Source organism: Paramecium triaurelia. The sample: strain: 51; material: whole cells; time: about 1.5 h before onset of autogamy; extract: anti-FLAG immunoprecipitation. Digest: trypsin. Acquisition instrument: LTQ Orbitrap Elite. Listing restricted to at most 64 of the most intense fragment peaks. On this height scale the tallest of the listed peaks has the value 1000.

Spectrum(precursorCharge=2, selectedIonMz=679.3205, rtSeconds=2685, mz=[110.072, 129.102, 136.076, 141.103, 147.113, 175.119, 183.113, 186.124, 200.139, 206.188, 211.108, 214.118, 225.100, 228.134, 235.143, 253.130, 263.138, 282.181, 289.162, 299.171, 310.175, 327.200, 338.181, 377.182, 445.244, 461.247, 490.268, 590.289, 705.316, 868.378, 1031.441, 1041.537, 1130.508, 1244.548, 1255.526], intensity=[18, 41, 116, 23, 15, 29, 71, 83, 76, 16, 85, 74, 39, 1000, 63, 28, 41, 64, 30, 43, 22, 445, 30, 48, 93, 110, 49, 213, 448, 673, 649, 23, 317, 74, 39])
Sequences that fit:
1. INVYYN[Deamidated]EATGGR (99%)
Modified residues: deamidation on N6 | Elemental formula: C59H88N16O21 | Calculated monoisotopic mass: 1356.6310 Da | Error: -3.3 ppm | Explained intensity: 90% | Backbone bonds with an ion: 9 of 11
Annotation: b2 = 228.134; y8 = 868.378; y9 = 1031.441; y7 = 705.316; b3 = 327.200; y10 = 1130.508; y6 = 590.289; imm Y = 136.076; y5 = 461.247; b2-NH3 = 211.108; internal-NV-CO = 186.124; a2 = 200.139; internal-NV = 214.118; y11 = 1244.548; internal-VY-CO = 235.143; b4 = 490.268; internal-NVY = 377.182; internal-VY = 263.138; y3 = 289.162; y1 = 175.119; b3-NH3 = 310.175